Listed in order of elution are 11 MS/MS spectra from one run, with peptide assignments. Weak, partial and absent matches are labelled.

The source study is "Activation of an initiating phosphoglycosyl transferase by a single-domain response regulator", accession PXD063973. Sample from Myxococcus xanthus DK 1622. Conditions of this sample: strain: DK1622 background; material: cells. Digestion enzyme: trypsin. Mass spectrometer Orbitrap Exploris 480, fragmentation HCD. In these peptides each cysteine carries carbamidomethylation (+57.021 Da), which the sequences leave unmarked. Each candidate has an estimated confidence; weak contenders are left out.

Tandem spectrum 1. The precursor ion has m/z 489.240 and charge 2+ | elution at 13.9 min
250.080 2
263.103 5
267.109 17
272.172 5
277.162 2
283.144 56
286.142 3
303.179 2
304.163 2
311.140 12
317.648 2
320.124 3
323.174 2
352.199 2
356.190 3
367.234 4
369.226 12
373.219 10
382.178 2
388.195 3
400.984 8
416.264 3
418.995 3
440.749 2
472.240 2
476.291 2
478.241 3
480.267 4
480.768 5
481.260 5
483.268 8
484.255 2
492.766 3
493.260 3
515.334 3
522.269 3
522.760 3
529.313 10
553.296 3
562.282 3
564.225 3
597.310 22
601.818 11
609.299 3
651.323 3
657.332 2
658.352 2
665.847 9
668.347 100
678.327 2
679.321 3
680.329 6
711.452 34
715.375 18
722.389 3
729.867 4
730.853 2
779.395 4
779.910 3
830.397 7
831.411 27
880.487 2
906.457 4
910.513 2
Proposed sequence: FDGEGVPTR [80%]; else something else [20%]
Peak identities: 263.103 [b2], 320.124 [b3], 356.190 [y3-NH3], 373.219 [y3], 529.313 [y5], 658.352 [y6], 715.375 [y7], 830.397 [y8]

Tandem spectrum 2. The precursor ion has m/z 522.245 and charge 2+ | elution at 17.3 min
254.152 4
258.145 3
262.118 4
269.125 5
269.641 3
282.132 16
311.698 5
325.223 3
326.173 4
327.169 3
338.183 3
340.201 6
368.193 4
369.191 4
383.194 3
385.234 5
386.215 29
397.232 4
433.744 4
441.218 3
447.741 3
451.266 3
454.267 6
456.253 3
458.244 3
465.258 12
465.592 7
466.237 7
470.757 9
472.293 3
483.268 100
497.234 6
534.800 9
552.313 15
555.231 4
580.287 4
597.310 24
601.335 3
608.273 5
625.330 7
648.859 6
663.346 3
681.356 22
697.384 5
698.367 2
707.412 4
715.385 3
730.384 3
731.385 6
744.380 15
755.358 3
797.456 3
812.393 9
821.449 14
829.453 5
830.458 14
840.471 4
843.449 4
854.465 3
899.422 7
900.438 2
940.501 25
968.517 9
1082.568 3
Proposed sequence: GSSMETLYR [90%]
Monoisotopic mass: 1042.4753 Da
Intensity explained: 13%
Peak identities: 338.183 [y2], 441.218 [y7-H2O++], 451.266 [y3], 552.313 [y4], 663.346 [y5-H2O], 681.356 [y5], 812.393 [y6], 899.422 [y7]

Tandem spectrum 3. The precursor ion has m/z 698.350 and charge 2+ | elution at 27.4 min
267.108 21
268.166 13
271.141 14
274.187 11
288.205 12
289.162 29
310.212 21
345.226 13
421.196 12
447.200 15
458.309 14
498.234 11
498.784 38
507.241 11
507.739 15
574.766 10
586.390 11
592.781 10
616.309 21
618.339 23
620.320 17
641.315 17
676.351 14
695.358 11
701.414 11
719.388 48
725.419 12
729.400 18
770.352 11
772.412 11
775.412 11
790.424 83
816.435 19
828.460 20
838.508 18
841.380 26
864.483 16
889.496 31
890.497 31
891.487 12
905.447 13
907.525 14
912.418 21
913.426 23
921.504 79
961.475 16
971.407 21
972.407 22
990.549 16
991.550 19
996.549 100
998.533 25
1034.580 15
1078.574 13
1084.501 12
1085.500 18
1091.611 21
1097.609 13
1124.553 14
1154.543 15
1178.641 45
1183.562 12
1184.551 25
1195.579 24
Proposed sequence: GCSGLGYDLNLVK [90%]
Monoisotopic mass: 1394.6864 Da
Intensity explained: 14%
Peak identities: 586.390 [y5], 701.414 [y6], 864.483 [y7], 921.504 [y8], 1034.580 [y9], 1091.611 [y10], 1178.641 [y11]

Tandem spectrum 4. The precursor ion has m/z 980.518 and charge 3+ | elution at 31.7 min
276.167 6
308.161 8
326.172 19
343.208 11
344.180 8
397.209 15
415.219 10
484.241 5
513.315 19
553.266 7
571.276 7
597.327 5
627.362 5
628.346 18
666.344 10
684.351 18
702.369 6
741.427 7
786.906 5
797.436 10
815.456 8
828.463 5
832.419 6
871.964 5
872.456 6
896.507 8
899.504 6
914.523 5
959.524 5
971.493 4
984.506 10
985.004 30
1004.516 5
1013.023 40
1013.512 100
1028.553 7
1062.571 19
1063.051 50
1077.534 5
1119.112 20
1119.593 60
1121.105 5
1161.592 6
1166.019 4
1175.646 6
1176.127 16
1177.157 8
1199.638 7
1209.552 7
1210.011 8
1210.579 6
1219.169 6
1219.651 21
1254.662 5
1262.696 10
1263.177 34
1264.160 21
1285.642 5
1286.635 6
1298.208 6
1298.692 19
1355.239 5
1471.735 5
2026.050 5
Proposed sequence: ETLASSILVGPEGLTGKEEEASIN(+0.98)GLPAR [90%]
Monoisotopic mass: 2938.5135 Da
Intensity explained: 68%
Peak identities: 326.172 [b3-H2O], 343.208 [y3], 344.180 [b3], 397.209 [b4-H2O], 415.219 [b4], 484.241 [b5-H2O], 513.315 [y5], 571.276 [b6-H2O], 628.346 [y6], 684.351 [b7-H2O], 702.369 [b7], 741.427 [y7], 786.906 [y15++], 797.436 [b8-H2O], 815.456 [b8], 828.463 [y8], 871.964 [y17++], 896.507 [b9-H2O], 899.504 [y9], 914.523 [b9], 985.004 [y19++], 1004.516 [y20-H2O++], 1013.512 [y20++], 1028.553 [y10], 1063.051 [y21++], 1119.593 [y22++], 1176.127 [y23++], 1219.651 [y24++], 1254.662 [b13], 1263.177 [y25++], 1286.635 [y12], 1298.692 [y26++], 1355.239 [y27++], 1471.735 [y14], 2026.050 [y20]

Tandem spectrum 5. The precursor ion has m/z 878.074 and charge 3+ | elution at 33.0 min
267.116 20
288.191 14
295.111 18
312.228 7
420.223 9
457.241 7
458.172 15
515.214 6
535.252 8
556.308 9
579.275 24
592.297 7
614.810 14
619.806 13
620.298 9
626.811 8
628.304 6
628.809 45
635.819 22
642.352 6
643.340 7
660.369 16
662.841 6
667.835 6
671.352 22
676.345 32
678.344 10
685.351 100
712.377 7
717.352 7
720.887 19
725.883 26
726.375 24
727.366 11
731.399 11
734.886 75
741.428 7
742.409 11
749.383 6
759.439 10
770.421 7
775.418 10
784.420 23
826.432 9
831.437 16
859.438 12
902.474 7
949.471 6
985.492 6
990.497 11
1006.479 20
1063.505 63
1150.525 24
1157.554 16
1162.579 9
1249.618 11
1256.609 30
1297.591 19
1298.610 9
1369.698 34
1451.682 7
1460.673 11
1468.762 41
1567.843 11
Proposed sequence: LGSYSVNEGMWGTSVGGAETLDSWK selected as M+1 [90%]
Monoisotopic mass: 2630.1959 Da
Intensity explained: 12%
Peak identities: 420.223 [y3], 535.252 [y4], 749.383 [y6], 949.471 [y8], 1006.479 [y9], 1063.505 [y10], 1162.579 [y11], 1249.618 [y12]

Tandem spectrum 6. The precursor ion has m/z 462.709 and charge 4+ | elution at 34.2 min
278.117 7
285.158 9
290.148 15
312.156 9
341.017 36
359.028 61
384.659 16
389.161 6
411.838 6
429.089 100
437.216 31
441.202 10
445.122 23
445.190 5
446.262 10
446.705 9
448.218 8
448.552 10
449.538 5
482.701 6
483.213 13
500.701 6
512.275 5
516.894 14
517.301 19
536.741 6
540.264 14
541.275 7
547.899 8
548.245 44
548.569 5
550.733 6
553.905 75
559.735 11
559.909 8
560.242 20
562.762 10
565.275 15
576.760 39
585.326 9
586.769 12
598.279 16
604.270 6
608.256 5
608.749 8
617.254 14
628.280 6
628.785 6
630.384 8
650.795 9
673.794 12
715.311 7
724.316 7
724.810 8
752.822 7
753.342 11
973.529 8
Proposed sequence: GLETTLDVVEGMQFDR + a calcium ion in place of two protons (+37.947 Da) (site open) [90%]
Peak identities: 290.148 [y2], 437.216 [y3], 548.245 [y4-NH3], 550.733 [y9-H2O++], 559.735 [y9++], 565.275 [y4], 617.254 [y10++], 673.794 [y11++], 715.311 [y12-H2O++], 724.316 [y12++], 753.342 [y6]

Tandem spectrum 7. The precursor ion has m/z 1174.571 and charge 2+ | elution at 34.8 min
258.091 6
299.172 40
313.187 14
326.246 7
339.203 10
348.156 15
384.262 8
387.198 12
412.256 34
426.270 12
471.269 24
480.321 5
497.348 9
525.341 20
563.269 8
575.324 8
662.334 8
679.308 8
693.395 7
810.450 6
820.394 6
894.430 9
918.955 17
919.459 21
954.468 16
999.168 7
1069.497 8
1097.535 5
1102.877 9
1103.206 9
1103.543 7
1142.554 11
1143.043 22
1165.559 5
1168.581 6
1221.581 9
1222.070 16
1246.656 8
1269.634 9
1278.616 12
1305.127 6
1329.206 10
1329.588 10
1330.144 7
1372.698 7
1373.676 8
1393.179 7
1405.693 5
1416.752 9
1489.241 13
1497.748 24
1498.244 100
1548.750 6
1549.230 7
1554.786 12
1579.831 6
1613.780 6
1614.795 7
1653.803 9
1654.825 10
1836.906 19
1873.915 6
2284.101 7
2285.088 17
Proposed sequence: EAFYPCYGLAEGTLIVTGEEK selected as M+1 [85%]; else something else [15%]
Monoisotopic mass: 2346.1090 Da
Intensity explained: 15%
Peak identities: 348.156 [b3], 563.269 [y5], 662.334 [y6], 918.955 [y17++], 919.459 [y17++ isotope], 1165.559 [parent-NH3++], 1246.656 [y12], 1416.752 [y14], 1579.831 [y15], 1836.906 [y17]

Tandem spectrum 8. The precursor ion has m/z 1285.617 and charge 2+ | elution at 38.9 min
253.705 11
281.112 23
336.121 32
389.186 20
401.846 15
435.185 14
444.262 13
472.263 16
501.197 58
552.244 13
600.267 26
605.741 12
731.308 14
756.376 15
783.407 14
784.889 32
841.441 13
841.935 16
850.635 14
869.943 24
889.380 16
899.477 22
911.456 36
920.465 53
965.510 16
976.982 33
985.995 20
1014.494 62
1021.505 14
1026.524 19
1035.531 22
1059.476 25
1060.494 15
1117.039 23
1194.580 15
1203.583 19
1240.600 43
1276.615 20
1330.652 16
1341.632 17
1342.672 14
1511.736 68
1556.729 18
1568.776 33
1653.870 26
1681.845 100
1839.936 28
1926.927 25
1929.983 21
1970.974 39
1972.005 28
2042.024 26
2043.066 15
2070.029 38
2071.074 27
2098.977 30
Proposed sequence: FGGPIGDVRDPETGLGIGTMVYGDF [99%]
Monoisotopic mass: 2569.2159 Da
Intensity explained: 82%
Peak identities: 281.112 [y2], 336.121 [int. YGD], 389.186 [int. GTMV], 435.185 [int. VYGD], 444.262 [a5], 472.263 [b5], 501.197 [y4], 600.267 [y5], 731.308 [y6], 756.376 [b15++], 784.889 [b16++], 841.441 [b17++], 841.935 [b17++ isotope], 869.943 [b18++], 889.380 [y8], 899.477 [b9], 911.456 [b19-H2O++], 920.465 [b19++], 976.982 [b20-H2O++], 985.995 [b20++], 1014.494 [b10], 1026.524 [b21-H2O++], 1035.531 [b21++], 1059.476 [y10], 1117.039 [b22++], 1194.580 [b24-NH3++], 1203.583 [y24-NH3++], 1240.600 [b12], 1276.615 [parent-H2O++], 1330.652 [y13], 1341.632 [b13], 1511.736 [b15], 1556.729 [y15], 1568.776 [b16], 1653.870 [a17], 1681.845 [b17], 1839.936 [b19], 1926.927 [y18], 1970.974 [b20], 2070.029 [b21], 2098.977 [y20]

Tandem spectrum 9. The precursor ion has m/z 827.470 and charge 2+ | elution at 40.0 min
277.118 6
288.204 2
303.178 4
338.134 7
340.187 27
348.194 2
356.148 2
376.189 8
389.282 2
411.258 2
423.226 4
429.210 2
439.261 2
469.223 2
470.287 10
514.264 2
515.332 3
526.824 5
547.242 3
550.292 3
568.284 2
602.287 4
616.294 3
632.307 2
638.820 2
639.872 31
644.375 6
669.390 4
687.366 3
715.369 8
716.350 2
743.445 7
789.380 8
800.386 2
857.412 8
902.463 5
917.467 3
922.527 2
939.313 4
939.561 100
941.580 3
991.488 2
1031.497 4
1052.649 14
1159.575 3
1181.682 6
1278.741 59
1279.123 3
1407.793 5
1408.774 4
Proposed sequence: VFEPELPVVENILR [90%]
Monoisotopic mass: 1652.9138 Da
Intensity explained: 77%
Peak identities: 277.118 [int. FE], 288.204 [y2], 338.134 [int. EPE-H2O], 340.187 [int. PEL], 348.194 [a3], 356.148 [int. EPE], 376.189 [b3], 470.287 [y8++], 515.332 [y4], 526.824 [y9++], 602.287 [b5], 639.872 [y11++], 644.375 [y5], 715.369 [b6], 743.445 [y6], 922.527 [y8-NH3], 939.561 [y8], 1052.649 [y9], 1181.682 [y10], 1278.741 [y11], 1407.793 [y12]

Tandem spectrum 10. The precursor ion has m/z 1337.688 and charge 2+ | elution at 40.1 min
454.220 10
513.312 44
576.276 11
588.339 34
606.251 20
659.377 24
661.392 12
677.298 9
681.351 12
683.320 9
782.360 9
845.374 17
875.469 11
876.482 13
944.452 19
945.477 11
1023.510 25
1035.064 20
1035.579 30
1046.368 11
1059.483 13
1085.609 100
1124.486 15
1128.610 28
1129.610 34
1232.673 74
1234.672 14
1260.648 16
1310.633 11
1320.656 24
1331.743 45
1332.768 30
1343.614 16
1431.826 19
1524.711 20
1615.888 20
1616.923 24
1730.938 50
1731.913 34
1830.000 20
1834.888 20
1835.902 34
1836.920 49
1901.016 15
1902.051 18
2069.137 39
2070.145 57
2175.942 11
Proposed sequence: AGQSDFPAAVN(+0.98)GQVVFPLSQFPQLR [90%]
Monoisotopic mass: 2673.3551 Da
Intensity explained: 48%
Peak identities: 513.312 [y4], 606.251 [b6], 845.374 [b9], 875.469 [y7], 944.452 [b10], 1035.064 [y19++], 1059.483 [b11], 1085.609 [y9], 1232.673 [y10], 1331.743 [y11], 1343.614 [b14], 1615.888 [y14], 1730.938 [y15], 1830.000 [y16], 1901.016 [y17], 2069.137 [y19], 2070.145 [y19 isotope]

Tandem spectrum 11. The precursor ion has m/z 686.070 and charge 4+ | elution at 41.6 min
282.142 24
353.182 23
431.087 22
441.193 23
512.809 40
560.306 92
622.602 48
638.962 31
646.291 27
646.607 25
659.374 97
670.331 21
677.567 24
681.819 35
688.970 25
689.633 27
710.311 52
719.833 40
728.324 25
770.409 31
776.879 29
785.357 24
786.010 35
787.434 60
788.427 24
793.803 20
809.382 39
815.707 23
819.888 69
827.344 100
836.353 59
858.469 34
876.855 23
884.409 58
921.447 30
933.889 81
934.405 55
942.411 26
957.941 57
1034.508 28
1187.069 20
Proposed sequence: QGLAQDDVFESIEAEVNAQVDQAVK and a calcium ion in place of two protons (+37.947 Da), position not fixed by the fragments [40%]; else something else [60%]
Peak identities: 282.142 [b3-NH3], 353.182 [b4-NH3], 560.306 [y5], 659.374 [y6], 681.819 [parent-NH3++++], 710.311 [b7-H2O], 719.833 [y13++], 728.324 [b7], 770.409 [y7-NH3], 787.434 [y7], 809.382 [b8-H2O], 819.888 [y15++], 858.469 [y8], 884.409 [y16++], 957.941 [y17++]